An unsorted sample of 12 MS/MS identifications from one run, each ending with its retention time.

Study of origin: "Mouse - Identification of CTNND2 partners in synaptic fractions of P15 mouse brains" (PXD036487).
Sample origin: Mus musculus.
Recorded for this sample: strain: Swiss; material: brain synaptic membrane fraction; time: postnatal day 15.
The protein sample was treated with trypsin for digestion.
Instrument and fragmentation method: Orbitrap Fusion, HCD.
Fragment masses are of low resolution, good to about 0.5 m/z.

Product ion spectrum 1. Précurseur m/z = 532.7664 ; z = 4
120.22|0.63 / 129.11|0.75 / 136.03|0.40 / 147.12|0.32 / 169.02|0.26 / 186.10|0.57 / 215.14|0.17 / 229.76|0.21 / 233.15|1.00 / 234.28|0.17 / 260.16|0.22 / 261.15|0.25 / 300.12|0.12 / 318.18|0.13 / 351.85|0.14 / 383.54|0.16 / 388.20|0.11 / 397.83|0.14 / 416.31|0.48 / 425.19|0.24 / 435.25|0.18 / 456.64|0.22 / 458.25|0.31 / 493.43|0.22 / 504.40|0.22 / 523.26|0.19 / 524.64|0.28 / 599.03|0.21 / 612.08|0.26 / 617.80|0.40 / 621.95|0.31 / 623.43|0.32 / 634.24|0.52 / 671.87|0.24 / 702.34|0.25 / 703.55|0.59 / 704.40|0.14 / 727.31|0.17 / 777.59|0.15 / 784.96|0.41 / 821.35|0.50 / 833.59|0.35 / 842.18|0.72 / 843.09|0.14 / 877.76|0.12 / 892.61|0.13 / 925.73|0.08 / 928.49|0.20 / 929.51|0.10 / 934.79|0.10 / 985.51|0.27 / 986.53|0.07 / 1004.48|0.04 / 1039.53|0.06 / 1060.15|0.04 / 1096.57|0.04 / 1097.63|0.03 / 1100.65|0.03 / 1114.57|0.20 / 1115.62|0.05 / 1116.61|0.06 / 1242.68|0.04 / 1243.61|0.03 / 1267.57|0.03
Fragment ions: 147.12 is y1 +K, 416.31 is y3 +IR, 702.34 is y6 +GND, 351.85 is y6++, 928.49 is y8 +PE, 985.51 is y9 +G, 493.43 is y9++, 1114.57 is y10 +E, 1242.68 is y11 +K, 621.95 is y11++, 703.55 is y12++ +Y, 784.96 is y13++ +Y, 842.18 is y14++ +N, 934.79 is y16++ +GQ, 623.43 is y16+++, 261.15 is b2 +FL, 318.18 is b3 +G, 129.11 is y1-H2O, 1096.57 is y10-H2O, 300.12 is b3-H2O, 233.15 is a2, 120.22 is Imm-F, 136.03 is Imm-Y, 929.51 is y8 isotope, 1097.63 is y10-H2O isotope, 1115.62 is y10 isotope, 1243.61 is y11 isotope
Interpretation: FLGQNYYKEGPEGNDIRK
Est. probability: 0.99
RT (min): 34.9

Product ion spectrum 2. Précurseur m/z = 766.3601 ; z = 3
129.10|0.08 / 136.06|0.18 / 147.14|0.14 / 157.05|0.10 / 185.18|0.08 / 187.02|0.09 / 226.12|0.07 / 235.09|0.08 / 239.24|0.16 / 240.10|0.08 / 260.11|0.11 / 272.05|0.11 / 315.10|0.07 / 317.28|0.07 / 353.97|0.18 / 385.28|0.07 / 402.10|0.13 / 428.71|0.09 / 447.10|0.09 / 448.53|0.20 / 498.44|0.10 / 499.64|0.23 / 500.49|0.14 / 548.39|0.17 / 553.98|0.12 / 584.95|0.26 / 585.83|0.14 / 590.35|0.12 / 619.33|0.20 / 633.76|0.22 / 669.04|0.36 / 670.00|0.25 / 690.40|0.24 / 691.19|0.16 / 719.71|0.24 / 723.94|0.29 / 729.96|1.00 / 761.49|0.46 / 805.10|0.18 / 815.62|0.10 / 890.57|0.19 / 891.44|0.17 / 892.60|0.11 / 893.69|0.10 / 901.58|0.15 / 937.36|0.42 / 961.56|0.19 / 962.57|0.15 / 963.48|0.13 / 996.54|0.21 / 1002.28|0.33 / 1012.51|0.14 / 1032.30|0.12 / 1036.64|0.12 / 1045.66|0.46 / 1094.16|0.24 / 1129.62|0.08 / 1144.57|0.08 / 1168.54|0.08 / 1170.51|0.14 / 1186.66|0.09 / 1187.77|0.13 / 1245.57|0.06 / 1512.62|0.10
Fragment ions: 548.39 is y5, 619.33 is y6 +A, 690.40 is y7 +A, 761.49 is y8 +A, 890.57 is y9 +E, 961.56 is y10 +A, 1129.62 is y12 +PA, 1186.66 is y13 +G, 1168.54 is b11, 669.04 is b13++ +PA, 584.95 is b11++ or y13-H2O++
Interpretation: ASHSEHHPDLGPAAEAAASQASR
Est. probability: 0.99
RT (min): 23.3

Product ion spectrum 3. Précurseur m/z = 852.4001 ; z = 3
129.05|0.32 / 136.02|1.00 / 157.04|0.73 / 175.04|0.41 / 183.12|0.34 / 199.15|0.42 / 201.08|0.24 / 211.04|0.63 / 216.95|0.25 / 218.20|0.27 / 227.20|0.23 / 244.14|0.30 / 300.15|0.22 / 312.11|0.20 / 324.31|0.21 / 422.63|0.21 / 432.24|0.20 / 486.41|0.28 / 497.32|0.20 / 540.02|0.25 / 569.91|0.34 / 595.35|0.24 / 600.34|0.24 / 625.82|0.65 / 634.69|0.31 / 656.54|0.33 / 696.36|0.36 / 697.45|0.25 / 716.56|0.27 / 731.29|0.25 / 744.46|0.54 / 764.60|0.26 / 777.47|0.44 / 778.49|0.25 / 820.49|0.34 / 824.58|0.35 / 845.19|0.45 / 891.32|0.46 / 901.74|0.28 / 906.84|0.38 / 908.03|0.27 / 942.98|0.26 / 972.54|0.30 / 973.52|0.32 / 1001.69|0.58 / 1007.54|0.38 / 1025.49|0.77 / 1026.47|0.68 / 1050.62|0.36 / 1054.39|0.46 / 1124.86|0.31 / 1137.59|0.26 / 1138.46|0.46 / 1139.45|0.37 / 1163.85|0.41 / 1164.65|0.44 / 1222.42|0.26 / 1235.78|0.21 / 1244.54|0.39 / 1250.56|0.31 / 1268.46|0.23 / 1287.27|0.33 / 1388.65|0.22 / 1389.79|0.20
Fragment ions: 175.04 is y1 +R, 432.24 is y3 +QE, 595.35 is y4 +Y, 696.36 is y5 +T, 824.58 is y6 +Q, 1025.49 is y8 +SN, 1388.65 is y11 +TYV, 891.32 is b8, 1054.39 is b9 +Y, 1268.46 is b11 +IT, 634.69 is b11++, 716.56 is b12++ +Y, 157.04 is y1-H2O, 216.95 is b2-H2O or y3++, 136.02 is Imm-Y, 1389.79 is y11 isotope
Interpretation: YAADHFSVYITYVSNQTYQER
Est. probability: 0.99
RT (min): 72.4

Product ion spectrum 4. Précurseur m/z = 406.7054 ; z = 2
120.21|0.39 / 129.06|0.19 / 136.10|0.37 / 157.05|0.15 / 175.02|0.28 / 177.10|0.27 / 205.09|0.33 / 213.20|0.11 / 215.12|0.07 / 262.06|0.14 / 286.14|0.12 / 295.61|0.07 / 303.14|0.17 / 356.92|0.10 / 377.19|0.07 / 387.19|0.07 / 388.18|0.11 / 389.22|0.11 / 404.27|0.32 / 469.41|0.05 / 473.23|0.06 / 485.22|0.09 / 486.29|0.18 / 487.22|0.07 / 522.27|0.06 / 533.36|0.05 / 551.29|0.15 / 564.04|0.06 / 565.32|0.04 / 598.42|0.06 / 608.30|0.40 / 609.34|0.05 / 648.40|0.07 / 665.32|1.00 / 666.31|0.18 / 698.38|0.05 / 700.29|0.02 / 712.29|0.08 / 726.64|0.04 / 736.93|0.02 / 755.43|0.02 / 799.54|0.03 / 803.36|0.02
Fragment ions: 175.02 is y1 +R, 303.14 is y3 +GA, 404.27 is y4 +T, 551.29 is y5 +F, 608.30 is y6 +G, 665.32 is y7 +G, 205.09 is b2 +FG, 262.06 is b3 +G, 157.05 is y1-H2O, 286.14 is y3-NH3, 387.19 is y4-NH3, 533.36 is y5-H2O, 295.61 is y6-H2O++, 648.40 is y7-NH3, 177.10 is a2, 609.34 is y6 isotope, 666.31 is y7 isotope
Interpretation: FGGFTGAR
Est. probability: 0.99
RT (min): 25.4

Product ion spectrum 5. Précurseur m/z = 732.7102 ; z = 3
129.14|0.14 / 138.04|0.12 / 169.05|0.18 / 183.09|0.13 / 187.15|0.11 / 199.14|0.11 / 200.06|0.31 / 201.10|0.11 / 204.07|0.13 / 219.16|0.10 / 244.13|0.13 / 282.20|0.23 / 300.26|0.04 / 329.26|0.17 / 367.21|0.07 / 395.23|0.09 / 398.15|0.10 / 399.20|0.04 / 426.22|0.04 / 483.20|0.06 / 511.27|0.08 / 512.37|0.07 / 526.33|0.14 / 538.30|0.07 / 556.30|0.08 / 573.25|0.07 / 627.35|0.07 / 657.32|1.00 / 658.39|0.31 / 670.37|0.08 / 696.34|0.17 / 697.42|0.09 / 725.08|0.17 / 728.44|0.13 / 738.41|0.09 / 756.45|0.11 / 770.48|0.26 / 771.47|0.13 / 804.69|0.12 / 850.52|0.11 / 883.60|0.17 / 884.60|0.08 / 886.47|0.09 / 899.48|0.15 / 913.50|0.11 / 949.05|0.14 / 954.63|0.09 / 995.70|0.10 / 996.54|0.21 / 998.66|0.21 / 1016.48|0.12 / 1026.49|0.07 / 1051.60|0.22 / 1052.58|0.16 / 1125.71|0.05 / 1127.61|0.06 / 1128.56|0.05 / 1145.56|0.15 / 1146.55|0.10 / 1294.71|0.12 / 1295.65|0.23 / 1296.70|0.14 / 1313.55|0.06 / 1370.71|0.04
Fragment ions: 329.26 is y6++, 770.48 is y7 +L, 883.60 is y8 +L, 954.63 is y9 +A, 1051.60 is y10 +P, 526.33 is y10++, 998.66 is y18++, 556.30 is b5, 627.35 is b6 +A, 756.45 is b7 +E, 1016.48 is b9 +ME, 1145.56 is b10 +E, 573.25 is b10++, 1313.55 is b12 +PA, 129.14 is y1-H2O, 183.09 is b2-H2O, 426.22 is b4-NH3, 538.30 is b5-H2O, 738.41 is b7-H2O, 1127.61 is b10-H2O, 1295.65 is b12-H2O, 728.44 is a7, 657.32 is y6 or b12++, 771.47 is y7 isotope, 884.60 is y8 isotope, 1052.58 is y10 isotope, 1146.55 is b10 isotope, 1296.70 is b12-H2O isotope
Interpretation: EANKLAEMEEPALLPGENIK
Est. probability: 0.99
RT (min): 64.5

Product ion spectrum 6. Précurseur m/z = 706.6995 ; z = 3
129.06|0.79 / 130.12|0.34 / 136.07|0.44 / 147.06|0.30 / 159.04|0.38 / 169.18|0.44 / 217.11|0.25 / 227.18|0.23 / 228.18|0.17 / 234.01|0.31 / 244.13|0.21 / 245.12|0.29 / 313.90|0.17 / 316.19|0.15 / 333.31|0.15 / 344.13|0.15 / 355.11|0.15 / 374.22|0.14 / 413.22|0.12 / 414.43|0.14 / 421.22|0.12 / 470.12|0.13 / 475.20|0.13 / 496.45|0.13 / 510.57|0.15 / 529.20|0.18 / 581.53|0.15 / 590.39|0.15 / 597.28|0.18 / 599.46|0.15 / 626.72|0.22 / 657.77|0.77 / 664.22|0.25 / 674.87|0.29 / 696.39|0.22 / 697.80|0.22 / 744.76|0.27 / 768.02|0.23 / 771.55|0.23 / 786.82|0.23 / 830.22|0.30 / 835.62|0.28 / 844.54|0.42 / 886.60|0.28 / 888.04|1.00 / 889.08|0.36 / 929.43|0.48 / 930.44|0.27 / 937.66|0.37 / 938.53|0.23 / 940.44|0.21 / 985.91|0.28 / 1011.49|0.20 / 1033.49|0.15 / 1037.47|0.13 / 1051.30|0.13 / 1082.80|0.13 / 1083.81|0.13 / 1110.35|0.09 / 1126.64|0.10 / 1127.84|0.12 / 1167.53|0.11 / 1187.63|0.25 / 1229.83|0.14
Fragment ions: 147.06 is y1 +K, 234.01 is y2 +S, 333.31 is y3 +V, 590.39 is y5 +AW, 929.43 is y8 +PLE, 744.76 is y14++, 844.54 is y16++ +AQ, 888.04 is y17++ +S, 937.66 is y18++ +V, 985.91 is y19++ +P, 657.77 is y19+++, 245.12 is b2 +FP, 344.13 is b3 +V, 129.06 is y1-H2O, 413.22 is b4-H2O, 217.11 is a2 or y2-NH3, 316.19 is a3 or y3-NH3, 159.04 is Imm-W, 930.44 is y8 isotope
Interpretation: FPVSAQGSGTEKPLEAWVSK
Est. probability: 0.99
RT (min): 58.1

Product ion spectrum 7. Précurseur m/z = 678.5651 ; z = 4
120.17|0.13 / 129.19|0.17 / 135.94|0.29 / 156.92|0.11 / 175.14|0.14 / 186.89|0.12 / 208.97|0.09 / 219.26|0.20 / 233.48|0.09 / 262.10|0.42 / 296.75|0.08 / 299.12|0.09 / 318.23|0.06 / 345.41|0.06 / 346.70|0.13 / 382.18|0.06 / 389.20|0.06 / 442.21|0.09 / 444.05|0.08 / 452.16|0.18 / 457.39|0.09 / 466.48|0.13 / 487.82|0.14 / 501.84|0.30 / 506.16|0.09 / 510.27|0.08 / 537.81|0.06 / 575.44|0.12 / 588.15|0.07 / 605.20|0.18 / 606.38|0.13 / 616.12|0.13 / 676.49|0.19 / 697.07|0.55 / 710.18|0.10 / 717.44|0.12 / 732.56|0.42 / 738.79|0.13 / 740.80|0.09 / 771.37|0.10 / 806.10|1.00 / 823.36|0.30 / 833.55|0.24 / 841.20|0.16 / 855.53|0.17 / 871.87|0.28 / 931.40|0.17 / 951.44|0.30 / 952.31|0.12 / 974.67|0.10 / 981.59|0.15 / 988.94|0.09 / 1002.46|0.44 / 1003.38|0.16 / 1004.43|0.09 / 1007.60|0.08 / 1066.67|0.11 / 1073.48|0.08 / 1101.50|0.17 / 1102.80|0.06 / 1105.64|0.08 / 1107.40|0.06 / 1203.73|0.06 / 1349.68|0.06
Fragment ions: 175.14 is y1 +R, 262.10 is y2 +S, 506.16 is y4 +ED, 605.20 is y5 +V, 823.36 is y7 +FA, 951.44 is y8 +K, 697.07 is y11++ +YYD, 732.56 is y12++ +A, 806.10 is y13++ +F, 537.81 is y13+++, 855.53 is y14++ +V, 1105.64 is y19++, 931.40 is b8, 466.48 is b8++, 1002.46 is b9 +A, 501.84 is b9++, 1101.50 is b10 +V, 588.15 is y5-NH3, 318.23 is a3, 1073.48 is a10, 120.17 is Imm-F, 135.94 is Imm-Y, 952.31 is y8 isotope, 1003.38 is b9 isotope
Interpretation: VDMRDGQEAVFAYYDKFAVEDSR
Est. probability: 0.99
RT (min): 77.9

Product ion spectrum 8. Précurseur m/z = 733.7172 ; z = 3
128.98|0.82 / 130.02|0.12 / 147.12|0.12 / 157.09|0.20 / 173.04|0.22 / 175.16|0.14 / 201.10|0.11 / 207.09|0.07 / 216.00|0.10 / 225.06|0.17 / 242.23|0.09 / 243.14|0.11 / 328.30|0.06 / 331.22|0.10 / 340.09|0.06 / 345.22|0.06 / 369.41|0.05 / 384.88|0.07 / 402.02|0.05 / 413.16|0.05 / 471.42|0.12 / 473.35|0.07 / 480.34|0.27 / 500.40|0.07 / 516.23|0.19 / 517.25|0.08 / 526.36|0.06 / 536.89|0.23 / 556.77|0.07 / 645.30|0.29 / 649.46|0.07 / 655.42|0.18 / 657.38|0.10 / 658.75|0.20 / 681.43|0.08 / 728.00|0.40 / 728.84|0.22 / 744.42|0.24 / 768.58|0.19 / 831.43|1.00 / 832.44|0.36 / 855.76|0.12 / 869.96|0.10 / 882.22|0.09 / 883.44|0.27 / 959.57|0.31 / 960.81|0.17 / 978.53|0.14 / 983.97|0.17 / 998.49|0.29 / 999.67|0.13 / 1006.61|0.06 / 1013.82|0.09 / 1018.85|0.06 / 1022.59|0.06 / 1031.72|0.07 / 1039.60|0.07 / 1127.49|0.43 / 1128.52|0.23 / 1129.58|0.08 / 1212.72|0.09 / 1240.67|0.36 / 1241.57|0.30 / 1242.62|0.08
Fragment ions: 175.16 is y1 +R, 516.23 is y4 +NQV, 645.30 is y5 +E, 744.42 is y6 +V, 831.43 is y7 +S, 959.57 is y8 +K, 536.89 is y9++ +L, 658.75 is y11++ +DE, 413.16 is b3 +RQQ, 207.09 is b3++, 526.36 is b4 +L, 655.42 is b5 +E, 328.30 is b5++, 768.58 is b6 +L, 384.88 is b6++, 883.44 is b7 +D, 998.49 is b8 +D, 1127.49 is b9 +E, 1240.67 is b10 +L, 157.09 is y1-H2O, 128.98 is a1, 728.00 is prec-H2O+++, 517.25 is y4 isotope, 832.44 is y7 isotope, 999.67 is b8 isotope, 1128.52 is b9 isotope, 1241.57 is b10 isotope
Interpretation: RQQLELDDELKSVENQVR
Est. probability: 0.99
RT (min): 57.3

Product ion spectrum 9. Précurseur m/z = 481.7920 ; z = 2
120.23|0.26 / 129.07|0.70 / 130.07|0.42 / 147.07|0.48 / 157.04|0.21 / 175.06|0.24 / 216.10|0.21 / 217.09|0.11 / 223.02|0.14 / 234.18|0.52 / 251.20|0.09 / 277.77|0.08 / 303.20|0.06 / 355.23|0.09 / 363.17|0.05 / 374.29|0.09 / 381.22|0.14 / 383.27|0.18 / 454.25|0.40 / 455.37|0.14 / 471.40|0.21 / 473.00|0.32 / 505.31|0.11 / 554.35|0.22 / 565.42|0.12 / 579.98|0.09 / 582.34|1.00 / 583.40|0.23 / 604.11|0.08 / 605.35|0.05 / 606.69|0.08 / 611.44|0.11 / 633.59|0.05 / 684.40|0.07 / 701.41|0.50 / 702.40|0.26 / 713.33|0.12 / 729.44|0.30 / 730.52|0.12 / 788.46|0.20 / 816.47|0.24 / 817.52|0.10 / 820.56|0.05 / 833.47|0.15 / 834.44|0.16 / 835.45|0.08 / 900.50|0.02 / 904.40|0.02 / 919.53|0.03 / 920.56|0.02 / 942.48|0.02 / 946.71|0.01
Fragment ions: 147.07 is y1 +K, 234.18 is y2 +S, 381.22 is y3 +F, 383.27 is b3 +RII, 454.25 is b4 +A, 582.34 is b5 +Q, 729.44 is b6 +F, 816.47 is b7 +S, 216.10 is y2-H2O, 363.17 is y3-H2O, 565.42 is b5-NH3, 129.07 is a1, 355.23 is a3, 554.35 is a5, 788.46 is y7-H2O or a7, 473.00 is prec-H2O++, 455.37 is b4 isotope, 583.40 is b5 isotope, 730.52 is b6 isotope, 817.52 is b7 isotope
Interpretation: RIIAQFSK
Est. probability: 0.99
RT (min): 17.6

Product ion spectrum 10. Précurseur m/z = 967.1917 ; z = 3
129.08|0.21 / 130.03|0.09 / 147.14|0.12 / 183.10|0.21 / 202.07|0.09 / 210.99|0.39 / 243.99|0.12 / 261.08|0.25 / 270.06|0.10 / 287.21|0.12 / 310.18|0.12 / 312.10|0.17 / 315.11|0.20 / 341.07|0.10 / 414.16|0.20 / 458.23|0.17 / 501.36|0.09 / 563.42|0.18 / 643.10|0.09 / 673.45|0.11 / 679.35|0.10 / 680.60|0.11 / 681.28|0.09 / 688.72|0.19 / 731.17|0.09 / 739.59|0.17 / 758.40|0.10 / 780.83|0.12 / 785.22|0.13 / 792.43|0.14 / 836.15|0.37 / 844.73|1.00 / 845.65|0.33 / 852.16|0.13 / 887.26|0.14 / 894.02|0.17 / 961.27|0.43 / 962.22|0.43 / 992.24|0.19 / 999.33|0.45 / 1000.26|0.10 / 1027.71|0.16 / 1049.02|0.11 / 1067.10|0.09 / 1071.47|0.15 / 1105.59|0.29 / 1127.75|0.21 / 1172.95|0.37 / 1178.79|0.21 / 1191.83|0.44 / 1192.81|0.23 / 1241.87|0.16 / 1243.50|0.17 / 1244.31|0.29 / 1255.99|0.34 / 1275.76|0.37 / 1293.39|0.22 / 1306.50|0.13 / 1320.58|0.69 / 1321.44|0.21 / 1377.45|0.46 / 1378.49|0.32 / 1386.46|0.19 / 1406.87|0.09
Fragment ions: 147.14 is y1 +K, 261.08 is y2 +N, 758.40 is y13++, 887.26 is y15++ +EE, 1243.50 is y21++, 1293.39 is y22++ +V, 1406.87 is y25++ +GGI, 202.07 is b3 +SGG, 315.11 is b4 +I, 414.16 is b5 +V, 992.24 is b18++, 1027.71 is b19++ +A, 1071.47 is b20++ +S, 1191.83 is b22++ +LQ, 1255.99 is b23++ +Q, 1320.58 is b24++ +E, 1377.45 is b25++ +N, 129.08 is y1-H2O, 243.99 is y2-NH3, 1127.75 is b21++ or b11, 961.27 is prec-H2O+++
Interpretation: SGGIVISPFRLEELTNRLASLQQENK
Est. probability: 0.99
RT (min): 87.8

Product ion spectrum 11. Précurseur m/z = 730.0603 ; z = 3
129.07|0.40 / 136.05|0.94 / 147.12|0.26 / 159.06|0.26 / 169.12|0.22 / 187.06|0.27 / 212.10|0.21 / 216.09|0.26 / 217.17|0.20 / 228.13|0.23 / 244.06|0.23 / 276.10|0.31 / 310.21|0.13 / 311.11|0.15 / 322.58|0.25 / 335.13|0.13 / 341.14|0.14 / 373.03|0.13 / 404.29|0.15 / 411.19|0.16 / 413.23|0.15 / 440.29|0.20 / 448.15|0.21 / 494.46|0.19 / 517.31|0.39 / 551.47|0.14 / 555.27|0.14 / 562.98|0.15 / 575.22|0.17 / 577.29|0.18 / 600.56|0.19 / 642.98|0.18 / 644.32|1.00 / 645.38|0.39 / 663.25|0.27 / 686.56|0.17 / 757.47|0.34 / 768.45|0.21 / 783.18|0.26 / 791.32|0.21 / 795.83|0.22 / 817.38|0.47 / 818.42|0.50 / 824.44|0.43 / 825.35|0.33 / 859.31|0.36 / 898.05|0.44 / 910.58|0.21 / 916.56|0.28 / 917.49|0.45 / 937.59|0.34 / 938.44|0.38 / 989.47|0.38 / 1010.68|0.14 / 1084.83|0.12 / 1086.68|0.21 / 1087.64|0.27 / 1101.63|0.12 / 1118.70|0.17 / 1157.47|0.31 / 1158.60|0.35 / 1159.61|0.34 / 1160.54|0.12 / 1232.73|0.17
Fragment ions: 147.12 is y1 +K, 335.13 is y3 +TS, 448.15 is y4 +L, 644.32 is y6 +PV, 757.47 is y7 +I, 989.47 is y9 +TM, 1118.70 is y10 +E, 1232.73 is y11 +N, 276.10 is b2 +FQ, 404.29 is b3 +K, 517.31 is b4 +I, 600.56 is b10++, 129.07 is y1-H2O, 216.09 is y2-H2O, 938.44 is b8-H2O, 645.38 is y6 isotope
Interpretation: FQKIPNVENETMIPVLTSK
Est. probability: 0.99
RT (min): 69.6

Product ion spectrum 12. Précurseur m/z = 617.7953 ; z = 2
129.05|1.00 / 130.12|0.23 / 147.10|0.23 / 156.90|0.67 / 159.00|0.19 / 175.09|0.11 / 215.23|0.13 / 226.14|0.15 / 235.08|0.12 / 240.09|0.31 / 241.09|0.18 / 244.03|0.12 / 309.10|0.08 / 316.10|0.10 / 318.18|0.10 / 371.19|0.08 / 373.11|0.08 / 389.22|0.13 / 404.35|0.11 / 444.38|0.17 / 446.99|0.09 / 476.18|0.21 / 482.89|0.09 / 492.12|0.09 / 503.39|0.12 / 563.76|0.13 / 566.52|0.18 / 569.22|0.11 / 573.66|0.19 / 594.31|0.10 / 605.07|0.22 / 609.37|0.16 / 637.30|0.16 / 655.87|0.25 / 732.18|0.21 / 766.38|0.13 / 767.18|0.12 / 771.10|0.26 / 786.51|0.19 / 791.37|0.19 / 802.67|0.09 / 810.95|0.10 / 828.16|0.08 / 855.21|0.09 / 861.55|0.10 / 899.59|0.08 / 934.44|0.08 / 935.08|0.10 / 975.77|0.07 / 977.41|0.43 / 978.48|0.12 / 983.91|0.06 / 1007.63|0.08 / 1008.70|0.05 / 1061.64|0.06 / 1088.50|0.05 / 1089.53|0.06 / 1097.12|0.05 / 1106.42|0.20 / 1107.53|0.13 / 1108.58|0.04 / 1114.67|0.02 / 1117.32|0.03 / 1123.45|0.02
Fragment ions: 147.10 is y1 +K, 318.18 is y3 +GN, 389.22 is y4 +A, 476.18 is y5 +S, 791.37 is y7 +WE, 977.41 is y8 +W, 1106.42 is y9 +E, 129.05 is y1-H2O, 371.19 is y4-H2O, 1089.53 is y9-NH3, 240.09 is b2-H2O, 159.00 is Imm-W, 978.48 is y8 isotope, 1107.53 is y9 isotope
Interpretation: KEWWESAGNK
Est. probability: 0.99
RT (min): 28.4